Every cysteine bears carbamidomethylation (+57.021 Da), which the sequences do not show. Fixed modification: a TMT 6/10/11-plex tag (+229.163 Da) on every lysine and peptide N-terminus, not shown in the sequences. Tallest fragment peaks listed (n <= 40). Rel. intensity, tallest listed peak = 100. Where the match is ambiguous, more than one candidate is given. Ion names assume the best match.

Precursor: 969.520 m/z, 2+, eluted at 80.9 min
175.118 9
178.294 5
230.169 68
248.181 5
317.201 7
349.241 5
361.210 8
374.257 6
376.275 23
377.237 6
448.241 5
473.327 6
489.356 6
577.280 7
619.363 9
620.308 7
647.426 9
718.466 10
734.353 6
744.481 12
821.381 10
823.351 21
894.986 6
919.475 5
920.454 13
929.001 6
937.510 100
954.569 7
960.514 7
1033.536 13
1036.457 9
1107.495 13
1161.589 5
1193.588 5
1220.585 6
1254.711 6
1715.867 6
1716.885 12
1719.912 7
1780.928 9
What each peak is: 175.118: y_1 | 317.201: b_1 | 620.308: b_4 | 734.353: b_5 | 821.381: b_6 | 920.454: b_7 | 1033.536: b_8 | 1161.589: b_9 | 954.569: y_8-64 | 1254.711: y_11-64 | 937.510: p-64^2 | 960.514: p-18^2 | 230.169: intact tag
Putative peptide: SSSENSVLQTLLQM[Oxidation]R (90%)
Formula: C77[13C]4H141N22[15N]O29S
Share of listed intensity explained: 53%
Cleavages seen: 8 of 14
Source protein: Small ribosomal subunit protein mS35 (Mrps35, Q8BJZ4)
Location: 253-267
Protein's organism: Mus musculus

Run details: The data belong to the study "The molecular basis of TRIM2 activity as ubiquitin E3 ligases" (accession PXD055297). The study's record names Homo sapiens and Mus musculus. The sample: method: TMT isobaric labelling, high pH reversed-phase fractionation, nanoLC-MS/MS DDA; fraction: fraction 3. Proteins were cut into peptides with trypsin. Fragmentation was carried out by HCD.